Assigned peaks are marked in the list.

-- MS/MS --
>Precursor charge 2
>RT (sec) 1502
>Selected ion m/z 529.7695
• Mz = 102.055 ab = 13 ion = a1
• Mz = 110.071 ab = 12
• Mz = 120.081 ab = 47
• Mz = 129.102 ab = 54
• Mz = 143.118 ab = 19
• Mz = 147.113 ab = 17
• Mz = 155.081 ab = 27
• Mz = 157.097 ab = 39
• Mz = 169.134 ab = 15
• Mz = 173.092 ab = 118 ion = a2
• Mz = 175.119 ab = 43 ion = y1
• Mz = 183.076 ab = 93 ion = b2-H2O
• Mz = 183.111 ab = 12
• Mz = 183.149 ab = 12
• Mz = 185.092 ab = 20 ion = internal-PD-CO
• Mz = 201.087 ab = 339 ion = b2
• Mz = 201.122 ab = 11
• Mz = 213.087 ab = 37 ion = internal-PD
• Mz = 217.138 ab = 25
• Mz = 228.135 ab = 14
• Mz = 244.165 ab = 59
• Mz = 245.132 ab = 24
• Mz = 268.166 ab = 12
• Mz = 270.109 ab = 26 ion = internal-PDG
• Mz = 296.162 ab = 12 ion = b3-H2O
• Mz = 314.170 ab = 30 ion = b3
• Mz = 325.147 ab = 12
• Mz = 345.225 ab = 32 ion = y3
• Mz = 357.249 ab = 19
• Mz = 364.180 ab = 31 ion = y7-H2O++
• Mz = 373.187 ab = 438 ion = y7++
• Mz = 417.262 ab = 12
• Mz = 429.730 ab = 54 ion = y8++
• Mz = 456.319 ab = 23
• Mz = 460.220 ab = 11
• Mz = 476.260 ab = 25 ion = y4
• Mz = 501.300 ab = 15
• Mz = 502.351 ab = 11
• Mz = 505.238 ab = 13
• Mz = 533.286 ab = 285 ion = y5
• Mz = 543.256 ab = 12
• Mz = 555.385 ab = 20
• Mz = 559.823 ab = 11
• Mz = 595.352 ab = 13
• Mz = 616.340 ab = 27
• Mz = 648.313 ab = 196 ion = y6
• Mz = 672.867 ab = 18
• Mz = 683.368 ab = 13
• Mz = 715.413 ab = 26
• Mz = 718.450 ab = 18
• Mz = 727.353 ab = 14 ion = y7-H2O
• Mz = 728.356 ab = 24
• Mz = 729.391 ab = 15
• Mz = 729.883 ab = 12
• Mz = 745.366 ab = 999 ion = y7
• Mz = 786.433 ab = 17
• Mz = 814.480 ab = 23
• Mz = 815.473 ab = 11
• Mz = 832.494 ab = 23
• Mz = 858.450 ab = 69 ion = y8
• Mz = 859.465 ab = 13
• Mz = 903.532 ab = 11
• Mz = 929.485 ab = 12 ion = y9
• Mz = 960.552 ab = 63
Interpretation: EALPDGMGIR (confidence 99%)
Modifications: none
Monoisotopic mass: 1057.5226 Da
Mass error: +1.7 ppm
Share of listed intensity explained: 77%
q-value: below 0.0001
Order not shown by the fragments: G8-I9
Apparently also in the isolation window: VGANYVVLPK (2+, m/z 530.32): y1 147.113, b2 157.097, b3 228.135, y2 244.165, y3 357.249, y4 456.319, b5 505.238, y5 555.385, y6 718.450, y7 832.494, y8 903.532, y9 960.552

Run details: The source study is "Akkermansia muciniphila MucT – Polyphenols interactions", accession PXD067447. The sample comes from Akkermansia muciniphila ATCC BAA-835. The sample: strain: MucT (ATCC BAA-835); material: cells; medium: basal medium; treatment: vehicle control; time: 12 h. Digest: trypsin. MS instrument: Orbitrap Exploris 480 | fragmentation: HCD.